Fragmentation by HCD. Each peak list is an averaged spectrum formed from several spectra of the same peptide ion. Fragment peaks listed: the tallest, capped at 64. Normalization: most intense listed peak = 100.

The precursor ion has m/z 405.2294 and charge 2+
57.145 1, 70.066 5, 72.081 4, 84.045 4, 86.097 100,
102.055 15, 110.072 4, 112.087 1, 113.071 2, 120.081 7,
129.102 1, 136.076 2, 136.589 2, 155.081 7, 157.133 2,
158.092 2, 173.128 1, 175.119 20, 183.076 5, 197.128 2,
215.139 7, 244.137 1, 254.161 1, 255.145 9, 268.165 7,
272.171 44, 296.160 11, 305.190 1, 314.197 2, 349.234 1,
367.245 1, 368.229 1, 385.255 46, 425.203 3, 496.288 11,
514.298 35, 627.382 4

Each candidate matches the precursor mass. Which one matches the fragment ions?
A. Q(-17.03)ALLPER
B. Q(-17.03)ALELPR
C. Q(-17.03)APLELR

B

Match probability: 99%
Fragment annotation: 70.066 (imm(P)); 84.045 (a1); 86.097 (imm(L/I)); 102.055 (imm(E)); 112.087 (imm(R-NH3)); 155.081 (a2); 158.092 (y1-NH3); 175.119 (y1); 183.076 (b2); 254.161 (y2-H2O); 255.145 (y2-NH3); 268.165 (a3); 272.171 (y2); 296.160 (b3); 305.190 (y5-H2O++); 314.197 (y5++); 367.245 (y3-H2O); 368.229 (y3-NH3); 385.255 (y3); 425.203 (b4); 496.288 (y4-H2O); 514.298 (y4); 627.382 (y5)